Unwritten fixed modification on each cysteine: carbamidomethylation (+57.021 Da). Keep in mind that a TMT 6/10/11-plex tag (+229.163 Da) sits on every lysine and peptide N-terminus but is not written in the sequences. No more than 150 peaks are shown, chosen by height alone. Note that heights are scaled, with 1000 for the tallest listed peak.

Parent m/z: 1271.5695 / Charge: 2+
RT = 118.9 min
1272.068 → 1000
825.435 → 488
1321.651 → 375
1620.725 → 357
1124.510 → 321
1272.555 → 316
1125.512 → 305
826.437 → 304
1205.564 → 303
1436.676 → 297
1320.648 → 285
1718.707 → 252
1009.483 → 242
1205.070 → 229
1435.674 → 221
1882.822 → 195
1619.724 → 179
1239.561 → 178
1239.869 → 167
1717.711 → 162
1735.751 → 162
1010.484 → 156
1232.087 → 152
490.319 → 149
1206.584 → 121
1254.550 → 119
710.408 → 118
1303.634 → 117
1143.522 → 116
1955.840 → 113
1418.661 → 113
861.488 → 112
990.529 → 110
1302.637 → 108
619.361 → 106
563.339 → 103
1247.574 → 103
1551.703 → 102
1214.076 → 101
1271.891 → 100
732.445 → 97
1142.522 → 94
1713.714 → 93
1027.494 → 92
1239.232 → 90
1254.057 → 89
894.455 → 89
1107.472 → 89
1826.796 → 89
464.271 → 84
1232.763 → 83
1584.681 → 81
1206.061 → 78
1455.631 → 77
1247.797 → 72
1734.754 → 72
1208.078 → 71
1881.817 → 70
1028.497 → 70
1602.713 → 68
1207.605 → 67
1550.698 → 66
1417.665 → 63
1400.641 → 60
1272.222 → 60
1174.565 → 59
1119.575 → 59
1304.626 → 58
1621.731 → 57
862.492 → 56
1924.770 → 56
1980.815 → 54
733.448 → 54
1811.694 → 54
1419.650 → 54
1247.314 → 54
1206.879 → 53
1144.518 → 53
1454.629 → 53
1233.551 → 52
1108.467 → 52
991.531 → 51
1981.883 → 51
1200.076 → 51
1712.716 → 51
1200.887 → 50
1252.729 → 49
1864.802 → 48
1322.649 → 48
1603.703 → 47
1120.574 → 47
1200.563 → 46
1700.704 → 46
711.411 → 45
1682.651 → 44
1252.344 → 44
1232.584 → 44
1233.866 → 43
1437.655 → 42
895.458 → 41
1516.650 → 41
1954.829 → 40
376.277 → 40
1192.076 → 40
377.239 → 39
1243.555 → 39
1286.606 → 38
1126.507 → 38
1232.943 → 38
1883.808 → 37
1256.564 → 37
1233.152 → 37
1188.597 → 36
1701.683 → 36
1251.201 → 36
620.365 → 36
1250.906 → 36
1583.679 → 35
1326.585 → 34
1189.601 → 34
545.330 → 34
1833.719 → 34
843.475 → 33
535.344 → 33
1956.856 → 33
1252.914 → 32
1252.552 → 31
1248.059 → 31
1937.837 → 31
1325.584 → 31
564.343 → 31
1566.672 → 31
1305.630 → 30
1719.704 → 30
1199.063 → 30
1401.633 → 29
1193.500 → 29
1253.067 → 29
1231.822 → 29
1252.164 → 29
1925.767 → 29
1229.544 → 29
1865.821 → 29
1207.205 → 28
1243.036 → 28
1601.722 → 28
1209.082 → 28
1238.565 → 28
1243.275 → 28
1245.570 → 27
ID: FSVFDS(ph)DDNSEEEIENK, probability 60%; else FSVFDSDDNS(ph)EEEIENK, probability 40%
From protein: Uncharacterized protein (PF3D7_1445700, Q8IL16)
Protein positions: 15-31
Organism: Plasmodium falciparum
Marked peaks (top candidate):
376.277 y1
377.239 b1
464.271 b2
490.319 y2
535.344 a3
545.330 b3-18
563.339 b3
564.343 b3 13C
619.361 y3
620.365 y3 13C
710.408 b4
711.411 b4 13C
732.445 y4
733.448 y4 13C
825.435 b5
826.437 b5 13C
843.475 y5-18
861.488 y5
862.492 y5 13C
894.455 b6-98
895.458 b6-98 13C
990.529 y6
991.531 y6 13C
1009.483 b7-98
1010.484 b7-98 13C
1119.575 y7
1120.574 y7 13C
1124.510 b8-98
1125.512 b8-98 13C
1126.507 b8-98 13C2
1188.597 y8-18
1189.601 y8-18 13C
1302.637 y9-18
1303.634 y9-18 13C
1304.626 y9-18 13C2
1305.630 y9-18 13C3
1320.648 y9
1321.651 y9 13C
1322.649 y9 13C2
1325.584 b10-98
1326.585 b10-98 13C
1417.665 y10-18
1418.661 y10-17
1435.674 y10
1436.676 y10 13C
1454.629 b11-98
1455.631 b11-98 13C
1550.698 y11
1551.703 y11 13C
1583.679 b12-98
1619.724 y12-98
1712.716 b13-98
1713.714 b13-98 13C
1717.711 y12
1718.707 y12 13C
1719.704 y12 13C2
1734.754 y13-98
1881.817 y14-98
1954.829 b15-98

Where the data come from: Organism: Plasmodium falciparum 3D7. Recorded for this sample: strain: 3D7 DiCre PP7-HA:loxP; material: schizonts (saponin-lysed parasite pellet); medium: RPMI 1640 with Albumax II in human erythrocytes; extract: SMOAC phosphopeptide enrichment, basic reversed-phase fractionation; tmt channels: vehicle (DMSO) vs rapamycin-induced PP7 disruption, 5 each; fraction: fraction 4. The digesting enzyme was trypsin. MS2 spectra: CID, acquired on Orbitrap Eclipse.